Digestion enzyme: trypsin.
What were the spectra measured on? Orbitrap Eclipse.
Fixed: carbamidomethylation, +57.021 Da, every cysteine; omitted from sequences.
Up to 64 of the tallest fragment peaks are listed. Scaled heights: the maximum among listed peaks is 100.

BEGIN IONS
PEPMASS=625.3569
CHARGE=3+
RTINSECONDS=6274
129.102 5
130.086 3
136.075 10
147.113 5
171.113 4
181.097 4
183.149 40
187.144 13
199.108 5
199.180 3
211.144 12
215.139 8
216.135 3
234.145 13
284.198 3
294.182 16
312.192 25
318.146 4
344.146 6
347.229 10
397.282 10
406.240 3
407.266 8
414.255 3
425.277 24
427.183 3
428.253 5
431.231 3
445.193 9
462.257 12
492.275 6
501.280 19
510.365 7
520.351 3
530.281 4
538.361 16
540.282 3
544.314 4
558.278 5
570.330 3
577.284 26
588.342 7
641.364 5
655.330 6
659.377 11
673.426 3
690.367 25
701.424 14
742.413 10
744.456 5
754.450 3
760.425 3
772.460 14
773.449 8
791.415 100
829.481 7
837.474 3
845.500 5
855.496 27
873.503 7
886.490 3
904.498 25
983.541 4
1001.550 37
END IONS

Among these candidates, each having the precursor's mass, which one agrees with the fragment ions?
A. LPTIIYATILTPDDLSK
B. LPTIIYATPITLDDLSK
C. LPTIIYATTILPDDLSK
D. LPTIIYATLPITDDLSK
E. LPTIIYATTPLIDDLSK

B, sequence LPTIIYATPITLDDLSK. Ion types: b and y; matched: 14 for A, 17 for B, 14 for C, 15 for D and 15 for E.

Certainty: very high, 99%
Fragment annotation: {"y1-H2O": 129.10, "y1-NH3": 130.09, "immonium Y": 136.08, "y1": 147.11, "internal-PT-CO": 171.11, "internal-PT-H2O": 181.10, "a2": 183.15, "internal-TI-CO": 187.14, "internal-PT": 199.11, "b2": 211.14, "internal-TI": 215.14, "y2-H2O": 216.14, "y2": 234.15, "a3": 284.20, "b3-H2O": 294.18, "b3": 312.19, "internal-LDD": 344.15, "y3": 347.23, "a4": 397.28, "b4-H2O": 407.27, "b4": 425.28, "internal-TLDD": 445.19, "y4": 462.26, "y9-H2O++": 492.28, "y9++": 501.28, "a5": 510.37, "b5-H2O": 520.35, "b5": 538.36, "y5": 577.28, "internal-PTIIY": 588.34, "internal-PITLDD": 655.33, "internal-PTIIYA": 659.38, "a6": 673.43, "y6": 690.37, "b6": 701.42, "b7-H2O": 754.45, "b7": 772.46, "y7": 791.42, "b8-H2O": 855.50, "b8": 873.50, "y8-H2O": 886.49, "y8": 904.50, "y9-H2O": 983.54, "y9": 1001.55}